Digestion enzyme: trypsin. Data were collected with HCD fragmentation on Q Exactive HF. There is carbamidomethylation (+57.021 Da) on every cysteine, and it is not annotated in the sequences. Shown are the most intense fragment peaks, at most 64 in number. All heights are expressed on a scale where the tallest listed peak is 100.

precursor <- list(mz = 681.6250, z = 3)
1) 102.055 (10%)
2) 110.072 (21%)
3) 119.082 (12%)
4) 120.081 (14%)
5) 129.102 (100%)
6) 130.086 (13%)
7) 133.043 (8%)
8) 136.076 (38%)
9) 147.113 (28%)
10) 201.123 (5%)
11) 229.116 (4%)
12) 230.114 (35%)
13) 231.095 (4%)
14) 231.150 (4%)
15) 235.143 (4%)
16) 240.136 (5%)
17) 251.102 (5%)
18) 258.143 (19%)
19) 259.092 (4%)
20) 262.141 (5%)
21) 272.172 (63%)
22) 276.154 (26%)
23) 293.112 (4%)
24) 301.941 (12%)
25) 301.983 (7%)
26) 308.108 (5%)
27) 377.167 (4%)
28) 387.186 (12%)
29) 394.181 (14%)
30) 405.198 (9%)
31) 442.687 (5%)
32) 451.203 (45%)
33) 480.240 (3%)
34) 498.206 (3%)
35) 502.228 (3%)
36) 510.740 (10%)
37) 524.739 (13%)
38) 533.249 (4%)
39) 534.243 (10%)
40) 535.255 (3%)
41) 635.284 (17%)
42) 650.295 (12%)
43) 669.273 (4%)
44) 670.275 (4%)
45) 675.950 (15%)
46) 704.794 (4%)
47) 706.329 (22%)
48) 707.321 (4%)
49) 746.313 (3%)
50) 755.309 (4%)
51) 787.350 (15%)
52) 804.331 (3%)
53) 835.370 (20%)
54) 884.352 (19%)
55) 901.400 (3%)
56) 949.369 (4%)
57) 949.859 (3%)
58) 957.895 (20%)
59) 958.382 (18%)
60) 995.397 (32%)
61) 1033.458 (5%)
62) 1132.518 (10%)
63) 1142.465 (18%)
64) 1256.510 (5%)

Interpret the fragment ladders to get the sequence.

Precursor: m/z 681.6250; charge: 3+; neutral mass: 2041.853 Da.

y ions read from the C-terminal end; the starting point is water plus a proton (19.018):
y1 147.113: +128.095 = K
y2 276.154: +129.041 = E
y3 405.198: +129.044 = E
y4 534.243: +129.045 = E
y5 635.284: +101.041 = T
y6 706.329: +71.045 = A
y7 835.370: +129.041 = E
y8 995.397: +160.027 = C(+57.02)
y9 1142.465: +147.068 = F
y10 1256.510: +114.045 = N
From the last y ion up to MH+: 786.35 = an unassigned stretch

b ladder, starting at 1.007 for a proton, read from the N-terminus:
b(n) 650.295: +649.288 = an unassigned stretch
b(n) 787.350: +137.055 = H
b(n) 901.400: +114.050 = N

From these steps alone: <gap 649.288>HNFCEATEEEK.

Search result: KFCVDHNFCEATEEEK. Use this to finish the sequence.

- KFC(+57.02)VD: calculated 649.289, observed 649.288
Total: 2041.851 Da calculated, 2041.853 Da from the precursor.

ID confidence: almost certain, 99%
Peak annotations:
147.11: y(1)
276.15: y(2)
405.20: y(3)
534.24: y(4)
635.28: y(5)
706.33: y(6)
835.37: y(7)
995.40: y(8)
498.21: y(8)^2+
1142.47: y(9)
1256.51: y(10)
804.33: y(13)^2+
957.90: y(15)^2+
650.30: b(5)
787.35: b(6)
394.18: b(6)^2+
901.40: b(7)
451.20: b(7)^2+
524.74: b(8)^2+
669.27: b(10)^2+
704.79: b(11)^2+
755.31: b(12)^2+
884.35: b(14)^2+
129.10: y(1)-18
130.09: y(1)-17
258.14: y(2)-18
387.19: y(3)-18
949.37: y(15)-17^2+
442.69: b(7)-17^2+
746.31: b(12)-18^2+
675.95: precursor-17^3+
231.10: internal TE
259.09: internal EE
308.11: internal FC
102.06: immonium E
110.07: immonium H
120.08: immonium F
133.04: immonium C(cam)